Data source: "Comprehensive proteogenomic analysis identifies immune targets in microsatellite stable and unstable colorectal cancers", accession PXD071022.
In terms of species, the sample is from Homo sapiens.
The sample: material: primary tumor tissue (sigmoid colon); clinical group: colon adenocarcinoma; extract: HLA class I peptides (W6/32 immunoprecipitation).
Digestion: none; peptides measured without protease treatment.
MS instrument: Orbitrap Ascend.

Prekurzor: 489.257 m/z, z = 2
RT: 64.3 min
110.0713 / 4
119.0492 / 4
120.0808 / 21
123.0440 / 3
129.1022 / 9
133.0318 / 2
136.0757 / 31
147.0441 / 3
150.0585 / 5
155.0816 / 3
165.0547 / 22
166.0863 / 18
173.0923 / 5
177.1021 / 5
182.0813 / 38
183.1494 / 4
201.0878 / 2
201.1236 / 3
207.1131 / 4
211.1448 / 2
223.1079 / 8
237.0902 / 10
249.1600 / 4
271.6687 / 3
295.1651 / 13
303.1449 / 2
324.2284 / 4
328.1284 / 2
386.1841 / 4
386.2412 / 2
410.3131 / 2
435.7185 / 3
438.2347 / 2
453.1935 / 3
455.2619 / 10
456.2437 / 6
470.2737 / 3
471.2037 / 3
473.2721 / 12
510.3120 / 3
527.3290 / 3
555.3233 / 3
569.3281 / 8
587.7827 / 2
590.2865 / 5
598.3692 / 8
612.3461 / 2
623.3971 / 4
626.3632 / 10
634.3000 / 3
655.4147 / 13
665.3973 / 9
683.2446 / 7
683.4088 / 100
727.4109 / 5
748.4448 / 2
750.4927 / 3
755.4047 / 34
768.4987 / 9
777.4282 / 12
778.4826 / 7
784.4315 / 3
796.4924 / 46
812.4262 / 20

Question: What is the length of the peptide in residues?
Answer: 9 residues.

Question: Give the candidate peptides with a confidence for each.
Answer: AELRGVEGF
P(correct): 99%

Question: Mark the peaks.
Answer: 120.0808 = immonium F, 166.0863 = y1, 173.0923 = a2, 201.0878 = b2, 223.1079 = y2, 470.2737 = b4, 598.3692 = a6, 626.3632 = b6, 727.4109 = a7, 755.4047 = b7, 777.4282 = y7, 784.4315 = a8, 812.4262 = b8

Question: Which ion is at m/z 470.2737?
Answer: m/z 470.2737 is labelled b4, which refers to the first 4 residues (AELR), charge 1+.